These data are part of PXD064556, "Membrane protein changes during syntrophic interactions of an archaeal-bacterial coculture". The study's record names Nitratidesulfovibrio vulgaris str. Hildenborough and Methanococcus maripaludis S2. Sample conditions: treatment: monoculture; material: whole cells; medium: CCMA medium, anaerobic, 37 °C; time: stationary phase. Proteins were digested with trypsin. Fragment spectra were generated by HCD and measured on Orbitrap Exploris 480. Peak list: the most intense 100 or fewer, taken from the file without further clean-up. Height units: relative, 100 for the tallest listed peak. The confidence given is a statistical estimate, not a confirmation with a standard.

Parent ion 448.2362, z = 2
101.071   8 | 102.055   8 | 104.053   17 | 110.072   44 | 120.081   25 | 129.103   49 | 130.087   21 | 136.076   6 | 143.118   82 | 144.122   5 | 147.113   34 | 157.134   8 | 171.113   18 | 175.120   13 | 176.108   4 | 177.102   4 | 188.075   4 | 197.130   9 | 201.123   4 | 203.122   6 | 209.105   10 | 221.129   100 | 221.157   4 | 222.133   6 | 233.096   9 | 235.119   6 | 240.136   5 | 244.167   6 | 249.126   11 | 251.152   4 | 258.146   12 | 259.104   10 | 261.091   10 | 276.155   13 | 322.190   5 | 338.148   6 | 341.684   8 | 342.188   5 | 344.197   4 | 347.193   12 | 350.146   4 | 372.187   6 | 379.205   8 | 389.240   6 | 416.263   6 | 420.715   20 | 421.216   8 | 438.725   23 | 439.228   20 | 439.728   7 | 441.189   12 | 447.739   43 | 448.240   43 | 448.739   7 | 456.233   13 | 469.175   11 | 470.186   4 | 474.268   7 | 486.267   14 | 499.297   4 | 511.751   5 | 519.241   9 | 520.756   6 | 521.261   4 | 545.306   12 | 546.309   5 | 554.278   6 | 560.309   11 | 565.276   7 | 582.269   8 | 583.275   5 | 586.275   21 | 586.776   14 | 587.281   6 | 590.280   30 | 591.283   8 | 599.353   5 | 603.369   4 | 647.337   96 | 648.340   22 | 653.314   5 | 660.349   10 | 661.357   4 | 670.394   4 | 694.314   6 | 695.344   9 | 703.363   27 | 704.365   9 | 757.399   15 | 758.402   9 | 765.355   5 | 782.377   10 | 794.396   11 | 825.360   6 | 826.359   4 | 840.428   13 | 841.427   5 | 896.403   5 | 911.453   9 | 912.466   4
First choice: TFSGNLEK (toss-up); or TFSGNIEK (long shot)
Observed mass: 894.458 Da
Fragment assignments, taking the likeliest candidate: y1 at 147.113 | y2 at 276.155 | y3 at 389.240 | y5 at 560.309 | y6 at 647.337 | y7 at 794.396 | b2 at 249.126 | y1-H2O at 129.103 | y1-NH3 at 130.087 | y2-H2O at 258.146 | a2 at 221.129 | int. SGN at 259.104 | int. SGNL at 372.187 | Imm-E at 102.055 | Imm-F at 120.081 | a2 isotope at 222.133 | y6 isotope at 648.340
Likely also present: AVMEAHLAGDAEK, 3+, precursor 447.89. Ions: b2 at 171.113 | y3 at 347.193 | y5 at 519.241 | y6 at 590.280 | y7 at 703.363 | y8 at 840.428